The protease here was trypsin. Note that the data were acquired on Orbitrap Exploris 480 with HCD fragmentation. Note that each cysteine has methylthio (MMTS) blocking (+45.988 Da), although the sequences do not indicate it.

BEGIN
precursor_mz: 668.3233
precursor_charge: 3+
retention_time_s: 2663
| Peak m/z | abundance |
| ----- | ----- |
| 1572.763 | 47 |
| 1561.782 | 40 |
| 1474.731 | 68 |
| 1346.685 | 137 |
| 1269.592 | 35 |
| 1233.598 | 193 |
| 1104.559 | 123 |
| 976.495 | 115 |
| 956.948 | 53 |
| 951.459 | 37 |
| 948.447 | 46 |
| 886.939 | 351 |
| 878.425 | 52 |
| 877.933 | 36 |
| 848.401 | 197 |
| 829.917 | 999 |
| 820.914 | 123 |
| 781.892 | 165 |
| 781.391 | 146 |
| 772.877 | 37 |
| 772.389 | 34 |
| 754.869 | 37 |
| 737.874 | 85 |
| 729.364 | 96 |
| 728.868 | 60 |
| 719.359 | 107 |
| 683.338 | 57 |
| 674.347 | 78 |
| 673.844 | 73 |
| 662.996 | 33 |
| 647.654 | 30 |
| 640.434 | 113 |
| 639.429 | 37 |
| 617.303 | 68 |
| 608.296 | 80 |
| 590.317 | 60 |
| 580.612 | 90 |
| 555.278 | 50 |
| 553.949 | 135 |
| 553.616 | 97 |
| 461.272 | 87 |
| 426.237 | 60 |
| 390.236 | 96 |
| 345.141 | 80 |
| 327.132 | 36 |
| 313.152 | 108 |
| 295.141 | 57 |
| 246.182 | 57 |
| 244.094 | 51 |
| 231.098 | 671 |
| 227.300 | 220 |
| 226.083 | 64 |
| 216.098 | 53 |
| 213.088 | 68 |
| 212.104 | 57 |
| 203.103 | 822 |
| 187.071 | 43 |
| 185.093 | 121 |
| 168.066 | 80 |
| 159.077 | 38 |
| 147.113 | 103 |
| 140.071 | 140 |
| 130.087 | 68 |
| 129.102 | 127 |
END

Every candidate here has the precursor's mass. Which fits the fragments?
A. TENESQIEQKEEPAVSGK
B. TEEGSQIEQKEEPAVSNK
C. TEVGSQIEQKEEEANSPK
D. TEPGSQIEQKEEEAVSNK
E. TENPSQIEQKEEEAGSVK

Choice E, TENPSQIEQKEEEAGSVK. Ion matches (b and y): 8 for A, 4 for B, 4 for C, 4 for D and 22 for E.

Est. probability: 99%
Explained peaks:
129.102  y1-18
130.087  y1-17
147.113  y1
185.093  internal-PS
203.103  a2
212.104  internal-NP
213.088  b2-18
216.098  internal-SQ
226.083  internal-EN-18
231.098  b2
244.094  internal-EN
246.182  y2
295.141  internal-PSQ-18
313.152  internal-PSQ
327.132  b3-18
345.141  b3
390.236  y4
426.237  internal-PSQI
461.272  y5
553.616  y15^3
553.949  y15^3+i
555.278  internal-PSQIE
590.317  y6
608.296  y11-18^2
617.303  y11^2
673.844  y12^2
674.347  y12^2+i
683.338  internal-PSQIEQ
719.359  y7
728.868  y13-18^2
729.364  y13-17^2
737.874  y13^2
772.389  y14-18^2
772.877  y14-17^2
781.391  y14^2
781.892  y14^2+i
820.914  y15-18^2
829.917  y15^2
848.401  y8
877.933  y16-18^2
878.425  y16-17^2
886.939  y16^2
951.459  y17^2
976.495  y9
1104.559  y10
1233.598  y11
1346.685  y12
1474.731  y13
1561.782  y14